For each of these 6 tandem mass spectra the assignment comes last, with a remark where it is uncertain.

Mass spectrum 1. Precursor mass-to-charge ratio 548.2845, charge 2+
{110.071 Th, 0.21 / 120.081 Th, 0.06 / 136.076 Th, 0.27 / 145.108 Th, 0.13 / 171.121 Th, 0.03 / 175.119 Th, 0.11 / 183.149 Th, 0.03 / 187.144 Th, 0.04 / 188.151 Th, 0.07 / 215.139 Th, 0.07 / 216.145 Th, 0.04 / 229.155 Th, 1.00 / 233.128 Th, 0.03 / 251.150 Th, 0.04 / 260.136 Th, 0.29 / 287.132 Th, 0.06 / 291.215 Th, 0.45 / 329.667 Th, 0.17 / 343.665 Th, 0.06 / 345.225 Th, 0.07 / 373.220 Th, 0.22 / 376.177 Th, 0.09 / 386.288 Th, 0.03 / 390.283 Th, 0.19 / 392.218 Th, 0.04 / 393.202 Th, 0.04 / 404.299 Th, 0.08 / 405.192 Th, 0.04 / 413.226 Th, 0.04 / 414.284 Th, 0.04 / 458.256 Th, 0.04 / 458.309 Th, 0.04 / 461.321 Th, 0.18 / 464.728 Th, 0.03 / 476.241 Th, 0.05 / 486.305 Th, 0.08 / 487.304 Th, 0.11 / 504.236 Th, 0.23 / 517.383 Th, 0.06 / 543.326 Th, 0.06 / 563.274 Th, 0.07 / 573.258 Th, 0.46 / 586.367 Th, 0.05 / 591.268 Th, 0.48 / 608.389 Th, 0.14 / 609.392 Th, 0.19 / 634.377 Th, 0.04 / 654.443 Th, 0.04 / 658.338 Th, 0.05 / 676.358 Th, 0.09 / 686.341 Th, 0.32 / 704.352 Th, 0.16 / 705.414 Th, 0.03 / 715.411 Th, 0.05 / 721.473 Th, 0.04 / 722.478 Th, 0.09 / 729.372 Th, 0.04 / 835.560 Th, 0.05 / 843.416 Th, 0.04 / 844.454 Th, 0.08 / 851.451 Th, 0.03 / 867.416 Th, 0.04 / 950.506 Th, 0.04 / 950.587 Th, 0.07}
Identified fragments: {"229.155": "y_2", "392.218": "y_3", "216.145": "b_1", "376.177": "b_2", "504.236": "b_3", "591.268": "b_4", "704.352": "b_5", "867.416": "b_6", "573.258": "b_4-H2O", "686.341": "b_5-H2O", "188.151": "a_1", "476.241": "a_3", "563.274": "a_4", "676.358": "a_5", "136.076": "Imm-Y", "145.108": "tag ion"}
Peptide: (itraq4)-AC(cam)QSIYPL (0.98)
Theoretical neutral mass: 1094.5552 Da | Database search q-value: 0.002 | Termini: one end was not made by the enzyme

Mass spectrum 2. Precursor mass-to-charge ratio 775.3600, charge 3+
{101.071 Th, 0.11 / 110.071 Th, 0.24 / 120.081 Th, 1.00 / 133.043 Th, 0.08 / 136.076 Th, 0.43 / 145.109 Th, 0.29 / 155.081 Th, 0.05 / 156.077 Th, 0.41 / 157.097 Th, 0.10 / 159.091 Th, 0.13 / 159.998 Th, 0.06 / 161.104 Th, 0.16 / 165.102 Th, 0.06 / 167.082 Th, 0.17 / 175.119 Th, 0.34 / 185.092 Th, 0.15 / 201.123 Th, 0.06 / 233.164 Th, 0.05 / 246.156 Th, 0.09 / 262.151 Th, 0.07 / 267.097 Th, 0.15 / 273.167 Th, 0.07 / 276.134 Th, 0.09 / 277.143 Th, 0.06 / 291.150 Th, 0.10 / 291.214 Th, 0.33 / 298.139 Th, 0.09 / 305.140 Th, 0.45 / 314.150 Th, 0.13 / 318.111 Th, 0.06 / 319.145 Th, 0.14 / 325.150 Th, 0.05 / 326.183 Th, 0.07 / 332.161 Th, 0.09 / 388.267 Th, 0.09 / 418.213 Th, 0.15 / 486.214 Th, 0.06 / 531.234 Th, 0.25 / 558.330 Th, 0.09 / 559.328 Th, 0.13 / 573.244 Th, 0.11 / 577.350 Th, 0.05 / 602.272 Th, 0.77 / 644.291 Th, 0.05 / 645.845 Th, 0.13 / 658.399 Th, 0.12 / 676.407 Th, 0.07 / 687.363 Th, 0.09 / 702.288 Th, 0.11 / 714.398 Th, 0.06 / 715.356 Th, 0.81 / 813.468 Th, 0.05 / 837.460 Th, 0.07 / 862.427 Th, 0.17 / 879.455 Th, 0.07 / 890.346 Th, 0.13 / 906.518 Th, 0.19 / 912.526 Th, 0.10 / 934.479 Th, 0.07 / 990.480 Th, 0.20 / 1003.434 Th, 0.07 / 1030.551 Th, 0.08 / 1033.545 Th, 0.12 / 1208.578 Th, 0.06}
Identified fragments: {"156.077": "y_1", "326.183": "y_3", "486.214": "y_4", "573.244": "y_5", "702.288": "y_6", "890.346": "y_8", "1003.434": "y_9", "305.140": "b_1", "531.234": "b_3", "602.272": "b_4", "715.356": "b_5", "862.427": "b_6", "990.480": "b_7", "277.143": "a_1", "687.363": "a_5", "157.097": "int PS-CO", "167.082": "int PS-H2O", "185.092": "int PS", "276.134": "int FQ", "298.139": "int PEA", "314.150": "int PSF-H2O", "318.111": "int GME", "332.161": "int PSF", "101.071": "Imm-Q", "110.071": "Imm-H", "120.081": "Imm-F", "133.043": "Imm-C(cam)", "145.109": "tag ion"}
Peptide: (itraq4)-C(cam)PEALFQPSFLGMESC(cam)GIH (0.99)
Theoretical neutral mass: 2323.0557 Da | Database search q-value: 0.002 | Termini: one end was not made by the enzyme

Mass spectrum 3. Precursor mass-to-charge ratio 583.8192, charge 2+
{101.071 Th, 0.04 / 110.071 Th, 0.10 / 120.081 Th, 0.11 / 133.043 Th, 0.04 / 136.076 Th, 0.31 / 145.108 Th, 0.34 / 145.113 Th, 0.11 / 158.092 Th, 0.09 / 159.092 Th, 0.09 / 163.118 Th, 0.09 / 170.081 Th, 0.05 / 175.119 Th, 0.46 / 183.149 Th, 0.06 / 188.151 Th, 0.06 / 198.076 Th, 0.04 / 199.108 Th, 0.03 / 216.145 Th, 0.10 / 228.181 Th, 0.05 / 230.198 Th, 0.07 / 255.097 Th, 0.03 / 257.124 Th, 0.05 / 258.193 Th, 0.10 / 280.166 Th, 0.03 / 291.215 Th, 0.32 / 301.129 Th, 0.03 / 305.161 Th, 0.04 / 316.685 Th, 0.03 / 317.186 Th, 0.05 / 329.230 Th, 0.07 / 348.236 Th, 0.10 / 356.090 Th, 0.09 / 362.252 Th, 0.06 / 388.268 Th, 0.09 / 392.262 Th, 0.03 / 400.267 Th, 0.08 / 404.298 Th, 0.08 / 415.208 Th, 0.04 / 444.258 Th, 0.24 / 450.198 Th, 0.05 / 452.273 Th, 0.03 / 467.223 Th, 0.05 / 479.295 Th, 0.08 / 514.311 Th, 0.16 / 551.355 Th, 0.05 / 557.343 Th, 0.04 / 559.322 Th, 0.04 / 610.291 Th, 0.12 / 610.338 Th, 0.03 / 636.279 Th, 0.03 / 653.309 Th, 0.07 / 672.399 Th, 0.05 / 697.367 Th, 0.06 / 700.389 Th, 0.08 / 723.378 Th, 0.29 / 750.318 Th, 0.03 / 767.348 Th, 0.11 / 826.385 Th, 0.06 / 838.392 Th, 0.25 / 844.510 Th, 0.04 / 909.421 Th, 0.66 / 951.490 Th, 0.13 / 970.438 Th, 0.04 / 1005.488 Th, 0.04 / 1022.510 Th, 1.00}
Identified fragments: {"175.119": "y_1", "610.291": "y_6", "723.378": "y_7", "951.490": "y_9", "216.145": "b_1", "329.230": "b_2", "444.258": "b_3", "557.343": "b_4", "158.092": "y_1-NH3", "305.161": "y_2-NH3", "188.151": "a_1", "120.081": "Imm-F", "145.108": "tag ion"}
Peptide: (itraq4)-ALDLGGSSFR (0.99)
Theoretical neutral mass: 1165.6213 Da | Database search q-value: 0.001 | Termini: one end was not made by the enzyme

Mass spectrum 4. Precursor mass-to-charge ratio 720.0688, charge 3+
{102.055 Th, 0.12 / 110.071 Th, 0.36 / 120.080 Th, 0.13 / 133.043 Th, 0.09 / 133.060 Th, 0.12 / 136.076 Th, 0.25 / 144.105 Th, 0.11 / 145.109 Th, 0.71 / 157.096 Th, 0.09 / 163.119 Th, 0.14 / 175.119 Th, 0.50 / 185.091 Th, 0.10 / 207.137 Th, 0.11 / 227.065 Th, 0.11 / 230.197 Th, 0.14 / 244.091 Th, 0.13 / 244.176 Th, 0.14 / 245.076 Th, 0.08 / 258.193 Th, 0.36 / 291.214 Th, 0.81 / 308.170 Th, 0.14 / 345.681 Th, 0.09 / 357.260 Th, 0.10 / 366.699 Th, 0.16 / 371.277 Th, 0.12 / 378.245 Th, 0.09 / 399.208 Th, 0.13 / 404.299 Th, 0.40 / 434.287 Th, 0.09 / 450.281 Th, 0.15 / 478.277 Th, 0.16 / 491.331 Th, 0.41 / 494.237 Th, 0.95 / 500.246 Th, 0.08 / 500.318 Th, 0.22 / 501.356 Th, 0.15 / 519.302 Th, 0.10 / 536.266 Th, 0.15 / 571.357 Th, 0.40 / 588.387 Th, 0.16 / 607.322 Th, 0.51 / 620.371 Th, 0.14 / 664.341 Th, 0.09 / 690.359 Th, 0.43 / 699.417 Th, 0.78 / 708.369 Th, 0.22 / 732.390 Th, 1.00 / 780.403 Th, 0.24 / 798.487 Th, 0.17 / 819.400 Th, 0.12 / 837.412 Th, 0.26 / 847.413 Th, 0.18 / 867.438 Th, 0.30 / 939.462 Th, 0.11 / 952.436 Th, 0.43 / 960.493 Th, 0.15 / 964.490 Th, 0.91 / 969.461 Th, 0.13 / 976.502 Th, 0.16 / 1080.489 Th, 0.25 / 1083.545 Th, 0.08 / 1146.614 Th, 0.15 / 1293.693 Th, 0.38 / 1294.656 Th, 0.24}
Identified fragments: {"175.119": "y_1", "399.208": "y_3", "536.266": "y_4", "732.390": "y_6", "366.699": "y_6 2+", "847.413": "y_7", "960.493": "y_8", "258.193": "b_1", "371.277": "b_2", "500.318": "b_3", "571.357": "b_4", "699.417": "b_5", "798.487": "b_6", "230.197": "a_1", "102.055": "Imm-E", "110.071": "Imm-H", "145.109": "tag ion"}
Peptide: (itraq4)-LLEAQVATGGIIDPVHSHR as its M+1 isotope (0.98)
Theoretical neutral mass: 2156.1824 Da | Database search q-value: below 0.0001

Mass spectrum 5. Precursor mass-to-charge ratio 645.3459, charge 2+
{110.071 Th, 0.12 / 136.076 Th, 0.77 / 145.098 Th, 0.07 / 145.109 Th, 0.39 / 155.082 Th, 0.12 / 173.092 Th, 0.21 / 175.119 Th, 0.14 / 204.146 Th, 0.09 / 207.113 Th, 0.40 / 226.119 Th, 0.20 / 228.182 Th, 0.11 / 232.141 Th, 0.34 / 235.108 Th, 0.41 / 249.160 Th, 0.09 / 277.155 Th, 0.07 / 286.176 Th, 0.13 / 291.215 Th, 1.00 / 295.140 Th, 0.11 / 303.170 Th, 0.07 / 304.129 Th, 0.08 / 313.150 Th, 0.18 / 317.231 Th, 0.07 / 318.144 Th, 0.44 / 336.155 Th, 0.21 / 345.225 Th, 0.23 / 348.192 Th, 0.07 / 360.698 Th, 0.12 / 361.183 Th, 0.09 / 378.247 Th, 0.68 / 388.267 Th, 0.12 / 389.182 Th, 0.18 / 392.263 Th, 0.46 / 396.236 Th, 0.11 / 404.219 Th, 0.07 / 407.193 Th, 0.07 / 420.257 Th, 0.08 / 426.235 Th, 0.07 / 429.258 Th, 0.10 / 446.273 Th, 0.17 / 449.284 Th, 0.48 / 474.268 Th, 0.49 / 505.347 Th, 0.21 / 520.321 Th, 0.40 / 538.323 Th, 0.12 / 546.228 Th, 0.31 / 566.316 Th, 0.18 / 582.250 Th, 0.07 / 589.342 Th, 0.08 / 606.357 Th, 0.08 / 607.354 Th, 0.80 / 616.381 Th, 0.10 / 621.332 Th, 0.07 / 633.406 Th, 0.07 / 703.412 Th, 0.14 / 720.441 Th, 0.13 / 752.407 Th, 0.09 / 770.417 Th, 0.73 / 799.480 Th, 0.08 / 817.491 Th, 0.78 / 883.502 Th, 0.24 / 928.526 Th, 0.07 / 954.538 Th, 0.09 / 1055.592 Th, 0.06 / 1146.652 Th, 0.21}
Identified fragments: {"291.215": "y_1", "378.247": "y_2", "449.284": "y_3", "520.321": "y_4", "607.354": "y_5", "770.417": "y_6", "883.502": "y_7", "954.538": "y_8", "1055.592": "y_9", "235.108": "b_2", "336.155": "b_3", "407.193": "b_4", "589.342": "y_5-H2O", "752.407": "y_6-H2O", "318.144": "b_3-H2O", "389.182": "b_4-H2O", "207.113": "a_2", "145.098": "int AT-CO", "155.082": "int AT-H2O", "173.092": "int AT", "249.160": "int LY-CO", "277.155": "int LY", "286.176": "int TAL", "348.192": "int ALY", "136.076": "Imm-Y", "145.109": "tag ion"}
Peptide: YATALYSAASK(itraq4) (0.99)
Theoretical neutral mass: 1288.6785 Da | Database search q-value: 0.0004

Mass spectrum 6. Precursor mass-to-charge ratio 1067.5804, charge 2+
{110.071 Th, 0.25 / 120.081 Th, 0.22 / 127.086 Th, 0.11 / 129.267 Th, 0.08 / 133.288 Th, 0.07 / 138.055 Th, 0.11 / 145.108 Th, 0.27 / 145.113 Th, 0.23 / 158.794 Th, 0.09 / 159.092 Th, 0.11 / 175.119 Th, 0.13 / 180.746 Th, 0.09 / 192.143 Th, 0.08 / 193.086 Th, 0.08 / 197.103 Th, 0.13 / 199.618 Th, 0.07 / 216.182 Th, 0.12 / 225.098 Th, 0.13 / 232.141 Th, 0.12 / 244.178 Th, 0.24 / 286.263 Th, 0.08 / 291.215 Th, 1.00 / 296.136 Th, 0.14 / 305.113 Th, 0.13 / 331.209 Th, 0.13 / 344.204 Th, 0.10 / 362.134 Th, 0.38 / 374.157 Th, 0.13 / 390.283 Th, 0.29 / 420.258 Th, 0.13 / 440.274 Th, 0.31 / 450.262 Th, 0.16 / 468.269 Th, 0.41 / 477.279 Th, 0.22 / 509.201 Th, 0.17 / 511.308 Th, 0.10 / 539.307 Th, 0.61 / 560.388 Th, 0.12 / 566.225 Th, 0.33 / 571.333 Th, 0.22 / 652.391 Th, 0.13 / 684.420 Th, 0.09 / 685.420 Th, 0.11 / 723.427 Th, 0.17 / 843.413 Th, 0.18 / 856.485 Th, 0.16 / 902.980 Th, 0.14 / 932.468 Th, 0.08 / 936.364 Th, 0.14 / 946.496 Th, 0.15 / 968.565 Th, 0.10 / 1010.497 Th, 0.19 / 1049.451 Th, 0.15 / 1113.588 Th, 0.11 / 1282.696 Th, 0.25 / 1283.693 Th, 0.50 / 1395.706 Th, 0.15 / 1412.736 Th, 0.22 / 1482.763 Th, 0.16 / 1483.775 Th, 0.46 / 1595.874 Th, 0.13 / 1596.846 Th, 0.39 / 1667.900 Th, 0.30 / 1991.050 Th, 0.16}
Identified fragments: nothing assigned
Peptide: unassigned

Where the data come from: In terms of species, the sample is from Mus musculus. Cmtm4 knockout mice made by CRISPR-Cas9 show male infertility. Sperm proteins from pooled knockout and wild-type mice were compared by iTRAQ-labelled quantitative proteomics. Protein cleavage by trypsin. Mass spectrometer used: Q Exactive.